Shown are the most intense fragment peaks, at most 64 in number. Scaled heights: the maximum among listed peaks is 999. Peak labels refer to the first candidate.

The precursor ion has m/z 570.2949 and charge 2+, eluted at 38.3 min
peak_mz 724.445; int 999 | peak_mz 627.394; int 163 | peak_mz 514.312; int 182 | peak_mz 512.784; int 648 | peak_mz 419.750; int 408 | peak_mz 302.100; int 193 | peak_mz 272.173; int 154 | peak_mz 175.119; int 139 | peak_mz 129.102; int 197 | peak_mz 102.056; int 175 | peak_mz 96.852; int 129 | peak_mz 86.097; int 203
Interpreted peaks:
175.119 y1 +R
272.173 y2 +P
514.312 y4 +KN
627.394 y5 +L
724.445 y6 +P
419.750 y7^2+ +N
512.784 y9^2+ +GE
302.100 b3 +DGE
86.097 imm. L/I
102.056 imm. E
Sequences that fit: {"DGENPLKNPR": "99%"}
Modifications: none | Chemical formula: C47H78N16O17 | Share of listed intensity explained: 91% | Bond coverage: 7 of 9 | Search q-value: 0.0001 | Residues the ladder does not order: G2-E3, K7-N8

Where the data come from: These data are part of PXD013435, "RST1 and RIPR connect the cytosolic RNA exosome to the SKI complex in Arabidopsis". Species sampled: Arabidopsis thaliana. Flower buds lysed in Tris/NaCl/Triton buffer; anti-GFP (or anti-HA control) magnetic microbead IP on MACS columns; on-bead elution, trypsin digestion; nanoLC-MS/MS on EASY-nLC 1000 with Q Exactive Plus. The peptides come from proteins digested with trypsin.